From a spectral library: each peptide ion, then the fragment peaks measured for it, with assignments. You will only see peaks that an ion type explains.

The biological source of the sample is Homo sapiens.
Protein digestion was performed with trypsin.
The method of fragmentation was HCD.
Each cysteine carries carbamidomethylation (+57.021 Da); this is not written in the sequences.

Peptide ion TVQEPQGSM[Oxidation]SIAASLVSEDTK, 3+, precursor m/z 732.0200
101.071 ... 35 immonium Q,
102.055 ... 10 immonium E,
129.102 ... 100 y1-H2O,
130.087 ... 37 y1-NH3,
147.113 ... 44 y1,
173.129 ... 80 a2,
201.123 ... 75 b2,
212.104 ... 10 int(AAS-H2O),
230.113 ... 9 int(AAS),
248.160 ... 41 y2,
329.182 ... 25 b3,
363.188 ... 11 y3,
458.223 ... 25 b4,
492.229 ... 10 y4,
579.261 ... 60 y5,
660.323 ... 9 y6-H2O,
678.331 ... 48 y6,
791.409 ... 8 y7,
878.439 ... 26 y8,
949.478 ... 36 y9,
1020.519 ... 31 y10
Confidence: 99%

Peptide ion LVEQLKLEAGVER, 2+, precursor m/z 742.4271
175.119 ... 20 y1,
185.165 ... 46 a2,
213.160 ... 38 b2,
240.098 ... 8 int(EQ-H2O),
258.107 ... 20 int(EQ),
304.162 ... 5 y2,
342.202 ... 16 b3,
357.177 ... 9 int(VEQ),
371.194 ... 6 int(EQL),
442.263 ... 5 a4,
460.256 ... 13 y4,
470.261 ... 41 b4,
507.798 ... 9 y9 2+,
531.289 ... 27 y5,
555.351 ... 12 a5,
562.823 ... 9 y10-H2O 2+,
563.321 ... 14 y10-NH3 2+,
571.828 ... 26 y10 2+,
583.345 ... 22 b5,
627.348 ... 22 y11-H2O 2+,
636.352 ... 90 y11 2+,
660.330 ... 48 y6,
685.883 ... 32 y12 2+,
733.424 ... 8 precursor-H2O 2+,
733.920 ... 17 precursor-NH3 2+,
773.414 ... 97 y7,
824.520 ... 15 b7,
901.508 ... 100 y8,
1014.593 ... 55 y9,
1142.650 ... 23 y10,
1271.697 ... 50 y11
Confidence: 99%